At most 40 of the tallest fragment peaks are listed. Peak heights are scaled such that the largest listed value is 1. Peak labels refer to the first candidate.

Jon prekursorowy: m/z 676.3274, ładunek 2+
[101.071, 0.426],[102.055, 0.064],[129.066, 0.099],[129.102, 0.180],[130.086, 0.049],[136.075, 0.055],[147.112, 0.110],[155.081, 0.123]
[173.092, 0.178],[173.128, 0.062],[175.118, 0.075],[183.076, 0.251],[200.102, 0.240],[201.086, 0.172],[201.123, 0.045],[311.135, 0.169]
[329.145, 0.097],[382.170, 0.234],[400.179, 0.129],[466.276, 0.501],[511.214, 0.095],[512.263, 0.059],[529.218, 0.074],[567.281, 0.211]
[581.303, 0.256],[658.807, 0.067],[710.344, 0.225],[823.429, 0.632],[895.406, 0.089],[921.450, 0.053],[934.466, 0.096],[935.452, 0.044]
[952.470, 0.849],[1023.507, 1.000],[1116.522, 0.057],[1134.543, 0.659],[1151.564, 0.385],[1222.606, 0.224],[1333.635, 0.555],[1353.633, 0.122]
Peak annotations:
m/z 147.11: y1 +K
m/z 466.28: y3 +YR
m/z 581.30: y4 +D
m/z 710.34: y5 +E
m/z 823.43: y6 +L
m/z 952.47: y7 +E
m/z 1023.51: y8 +A
m/z 1151.56: y9 +Q
m/z 1222.61: y10 +A
m/z 201.09: b2 +EA
m/z 329.15: b3 +Q
m/z 400.18: b4 +A
m/z 529.22: b5 +E
m/z 129.10: y1-18
m/z 130.09: y1-17
m/z 934.47: y7-18
m/z 935.45: y7-17
m/z 1134.54: y9-17
m/z 567.28: y9-18^2+
m/z 183.08: b2-18
m/z 311.14: b3-18
m/z 382.17: b4-18
m/z 511.21: b5-18
m/z 102.06: a1
m/z 173.09: a2
m/z 200.10: int. AQ
m/z 101.07: Q immonium
m/z 136.08: Y immonium
Top hit: EAQAELEDYRK, very strong
Molecular formula: C57H90N16O22
Precursor mass error: -1.0 ppm
Bond coverage: 9 of 10
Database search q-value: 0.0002
Protein: Ankycorbin (RAI14, Q9P0K7)
Protein positions: 654-664
Taxon: Homo sapiens
Stretches of unproven order: Y9-R10

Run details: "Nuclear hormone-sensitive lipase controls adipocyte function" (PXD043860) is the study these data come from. Species sampled: Homo sapiens. Proteolytic enzyme: trypsin. The instrument used was Q Exactive. Peaks come from MaxQuant's processed lists, in which most multiply charged fragments are given as 1+.